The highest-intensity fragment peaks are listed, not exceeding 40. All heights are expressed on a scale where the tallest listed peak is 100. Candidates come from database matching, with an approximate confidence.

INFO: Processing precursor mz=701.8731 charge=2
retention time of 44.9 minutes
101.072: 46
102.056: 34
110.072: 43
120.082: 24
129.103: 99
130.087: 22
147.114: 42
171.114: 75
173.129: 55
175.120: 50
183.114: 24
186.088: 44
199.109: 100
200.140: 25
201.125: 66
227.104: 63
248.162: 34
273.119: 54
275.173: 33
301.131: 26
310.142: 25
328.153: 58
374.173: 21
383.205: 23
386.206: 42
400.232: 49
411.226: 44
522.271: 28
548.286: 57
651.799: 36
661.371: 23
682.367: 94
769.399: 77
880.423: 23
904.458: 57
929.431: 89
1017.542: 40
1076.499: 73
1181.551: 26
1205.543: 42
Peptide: ISGQINEIHYTK
P(correct): 0.99
Runners-up: nothing close
Precursor error: +4.6 ppm | Explained intensity: 41% | Cleavages seen: 8 of 11 | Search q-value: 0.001 | Taxon: Candida albicans | Neutral mass: 1401.732 Da | Termini: one end was not made by the enzyme
Fragment assignments:
101.072: 46 Q immonium
102.056: 34 E immonium
110.072: 43 H immonium
120.082: 24 ?
129.103: 99 y1-H2O
130.087: 22 y1-NH3
147.114: 42 y1
171.114: 75 ?
173.129: 55 a2
175.120: 50 ?
183.114: 24 b2-H2O
186.088: 44 ?
199.109: 100 ?
200.140: 25 ?
201.125: 66 b2
227.104: 63 ?
248.162: 34 y2
273.119: 54 int(SGQ)
275.173: 33 ?
301.131: 26 ?
310.142: 25 ?
328.153: 58 ?
374.173: 21 ?
383.205: 23 ?
386.206: 42 b4
400.232: 49 ?
411.226: 44 y3
522.271: 28 ?
548.286: 57 y4
651.799: 36 ?
661.371: 23 y5
682.367: 94 ?
769.399: 77 ?
880.423: 23 ?
904.458: 57 y7
929.431: 89 ?
1017.542: 40 y8
1076.499: 73 ?
1181.551: 26 ?
1205.543: 42 ?

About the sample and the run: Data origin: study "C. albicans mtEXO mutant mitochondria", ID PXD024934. The specimen is from Candida albicans. Sample conditions: material: isolated mitochondria; extract: FASP trypsin digest. The protease here was trypsin. Run on LTQ Orbitrap Elite, fragmented with HCD.